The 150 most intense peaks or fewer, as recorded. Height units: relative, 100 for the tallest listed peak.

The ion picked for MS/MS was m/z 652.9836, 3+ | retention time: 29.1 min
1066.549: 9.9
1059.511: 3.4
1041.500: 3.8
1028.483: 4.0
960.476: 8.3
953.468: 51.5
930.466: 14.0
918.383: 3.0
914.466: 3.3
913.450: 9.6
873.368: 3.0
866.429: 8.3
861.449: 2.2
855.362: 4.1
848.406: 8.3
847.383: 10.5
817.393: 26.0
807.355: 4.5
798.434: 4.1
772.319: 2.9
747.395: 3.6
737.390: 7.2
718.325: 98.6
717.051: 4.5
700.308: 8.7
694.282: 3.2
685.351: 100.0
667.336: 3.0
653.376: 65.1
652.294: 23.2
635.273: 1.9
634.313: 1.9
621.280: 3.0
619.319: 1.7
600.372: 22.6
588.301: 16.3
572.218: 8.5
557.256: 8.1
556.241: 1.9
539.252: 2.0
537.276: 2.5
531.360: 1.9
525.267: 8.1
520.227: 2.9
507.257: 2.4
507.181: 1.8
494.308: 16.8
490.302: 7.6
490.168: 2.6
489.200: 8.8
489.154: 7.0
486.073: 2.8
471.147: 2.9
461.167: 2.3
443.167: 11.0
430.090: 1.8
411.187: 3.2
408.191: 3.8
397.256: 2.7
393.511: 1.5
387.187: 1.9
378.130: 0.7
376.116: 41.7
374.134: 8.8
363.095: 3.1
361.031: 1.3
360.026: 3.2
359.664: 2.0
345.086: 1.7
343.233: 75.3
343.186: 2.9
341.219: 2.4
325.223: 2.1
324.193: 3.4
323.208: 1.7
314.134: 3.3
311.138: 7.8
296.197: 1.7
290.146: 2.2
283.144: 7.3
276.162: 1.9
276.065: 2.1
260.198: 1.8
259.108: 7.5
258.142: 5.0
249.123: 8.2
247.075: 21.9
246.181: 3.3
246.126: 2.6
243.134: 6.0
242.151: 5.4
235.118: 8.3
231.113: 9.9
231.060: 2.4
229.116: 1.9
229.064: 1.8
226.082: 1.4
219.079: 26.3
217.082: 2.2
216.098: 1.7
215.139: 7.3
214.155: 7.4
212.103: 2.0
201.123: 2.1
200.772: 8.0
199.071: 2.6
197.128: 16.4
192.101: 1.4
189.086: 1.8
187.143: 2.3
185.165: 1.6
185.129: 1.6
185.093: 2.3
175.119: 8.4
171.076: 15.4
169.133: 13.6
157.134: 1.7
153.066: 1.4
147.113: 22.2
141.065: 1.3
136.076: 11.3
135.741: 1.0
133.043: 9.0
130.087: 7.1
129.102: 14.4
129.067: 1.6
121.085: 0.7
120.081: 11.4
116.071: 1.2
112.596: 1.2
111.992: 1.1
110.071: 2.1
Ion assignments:
| m/z | ion |
|---|---|
| 147.113 | y(1) |
| 260.198 | y(2) |
| 397.256 | y(3) |
| 494.308 | y(4) |
| 737.390 | y(6) |
| 866.429 | y(7) |
| 953.468 | y(8) |
| 1066.549 | y(9) |
| 242.151 | b(2) |
| 341.219 | b(3) |
| 129.102 | y(1)-H2O |
| 130.087 | y(1)-NH3 |
| 323.208 | b(3)-H2O |
| 324.193 | b(3)-NH3 |
| 525.267 | b(5)-H2O |
| 873.368 | b(8)-H2O |
| 214.155 | a(2) |
| 110.071 | H immonium |
| 133.043 | C(cam) immonium |
Possible peptides:
#1 QLVSDC[Carbamidomethyl]STISEENPHLK	99%
Modifications: carbamidomethylation on C6
Calculated monoisotopic mass: 1955.9259 Da
Precursor error: +1.6 ppm
Bonds covered: 10 of 16
Residues the ladder does not order: Q1-L2, S4-T8, E12-N13

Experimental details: The sample under study is from Apis mellifera. The sample was digested using trypsin. Data were collected on Q Exactive.